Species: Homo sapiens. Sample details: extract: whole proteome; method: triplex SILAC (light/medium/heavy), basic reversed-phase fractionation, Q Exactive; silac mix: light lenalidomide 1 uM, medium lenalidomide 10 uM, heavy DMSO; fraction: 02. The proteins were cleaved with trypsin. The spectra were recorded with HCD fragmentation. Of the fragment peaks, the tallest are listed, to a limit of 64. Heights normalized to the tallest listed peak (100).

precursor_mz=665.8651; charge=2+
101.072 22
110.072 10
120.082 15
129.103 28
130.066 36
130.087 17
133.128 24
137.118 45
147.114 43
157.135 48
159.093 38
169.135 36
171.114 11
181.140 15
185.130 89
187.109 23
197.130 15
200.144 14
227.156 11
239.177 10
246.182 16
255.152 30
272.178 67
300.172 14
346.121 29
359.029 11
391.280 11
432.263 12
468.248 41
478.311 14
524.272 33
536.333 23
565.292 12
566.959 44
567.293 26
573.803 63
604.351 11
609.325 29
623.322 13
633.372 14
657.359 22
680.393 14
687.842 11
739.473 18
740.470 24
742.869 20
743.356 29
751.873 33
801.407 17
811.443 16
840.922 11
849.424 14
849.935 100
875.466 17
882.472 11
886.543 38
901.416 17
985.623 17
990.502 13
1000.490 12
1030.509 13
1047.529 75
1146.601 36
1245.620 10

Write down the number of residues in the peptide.
It has 12 residues.

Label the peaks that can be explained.
185.130 [b2], 1047.529 [y9], 573.803 [y10^2+], 157.135 [a2], 147.114 [y1], 159.093 [imm. W], 1146.601 [y10], 524.272 [y9^2+], 609.325 [y11^2+], 129.103 [y1-H2O], 657.359 [p-NH3^2+], 130.087 [y1-NH3], 875.466 [y7], 246.182 [y2], 990.502 [y8], 1030.509 [y9-NH3], 432.263 [y3], 565.292 [y10-NH3^2+]

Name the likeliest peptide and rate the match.
#1 LAVGDNNSKWVK, probability 0.99

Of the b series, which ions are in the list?
b2.

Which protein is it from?
Ras GTPase-activating-like protein IQGAP1 (IQGAP1, P46940), residues 676 to 687.